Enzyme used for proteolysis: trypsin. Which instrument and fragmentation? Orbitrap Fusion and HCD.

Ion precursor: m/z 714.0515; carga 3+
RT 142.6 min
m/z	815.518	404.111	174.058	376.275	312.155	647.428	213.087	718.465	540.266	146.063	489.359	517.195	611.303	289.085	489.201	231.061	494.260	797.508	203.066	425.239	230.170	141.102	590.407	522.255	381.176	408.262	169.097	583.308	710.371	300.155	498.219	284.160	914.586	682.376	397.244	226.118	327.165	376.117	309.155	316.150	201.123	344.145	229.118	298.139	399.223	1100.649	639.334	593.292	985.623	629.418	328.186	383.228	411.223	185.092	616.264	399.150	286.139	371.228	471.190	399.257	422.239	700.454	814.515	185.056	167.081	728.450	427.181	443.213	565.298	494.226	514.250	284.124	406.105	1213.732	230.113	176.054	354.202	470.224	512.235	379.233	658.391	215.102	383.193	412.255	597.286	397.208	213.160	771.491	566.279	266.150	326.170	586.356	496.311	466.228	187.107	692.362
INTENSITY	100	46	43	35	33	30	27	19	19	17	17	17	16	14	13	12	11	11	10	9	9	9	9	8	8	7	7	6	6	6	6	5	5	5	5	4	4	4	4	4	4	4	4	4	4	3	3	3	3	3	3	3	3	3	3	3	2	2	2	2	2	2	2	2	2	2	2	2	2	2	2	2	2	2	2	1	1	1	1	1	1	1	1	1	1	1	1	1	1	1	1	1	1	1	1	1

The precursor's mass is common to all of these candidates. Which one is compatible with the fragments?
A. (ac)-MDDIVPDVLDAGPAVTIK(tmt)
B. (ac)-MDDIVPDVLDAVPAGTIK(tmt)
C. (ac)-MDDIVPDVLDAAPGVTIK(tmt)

It's B: (ac)-MDDIVPDVLDAVPAGTIK(tmt). b and y ion matches: 12 for A, 16 for B and 12 for C.

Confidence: very strong
Peak assignments: 815.518 = y6, 404.111 = b3, 174.058 = b1, 376.275 = y1, 312.155 = int VPD, 647.428 = y4, 213.087 = int PD, 718.465 = y5, 540.266 = int PDVLD, 146.063 = a1, 489.359 = y2, 517.195 = b4, 611.303 = int PDVLDA, 289.085 = b2, 489.201 = a4, 231.061 = int DD, 797.508 = y6-H2O, 203.066 = int DD-CO, 425.239 = int DIVP, 230.170 = whole tag, 141.102 = int PA-CO, 590.407 = y3, 408.262 = y6++, 169.097 = int PA, 300.155 = int LDA, 914.586 = y7, 226.118 = int PAG, 327.165 = int PAGT, 376.117 = a3, 201.123 = int DI-CO, 344.145 = int DDI, 229.118 = int DI, 399.223 = int VLDA, 1100.649 = y9, 985.623 = y8, 629.418 = y4-H2O, 328.186 = int DIV, 411.223 = int VPDV, 185.092 = int PD-CO, 616.264 = b5, 286.139 = int DAV, 399.257 = y6-H2O++, 700.454 = y5-H2O, 443.213 = int DDIV, 1213.732 = y10, 230.113 = int AGT, 215.102 = int DV, 383.193 = int DAVP, 213.160 = int IV, 187.107 = int DV-CO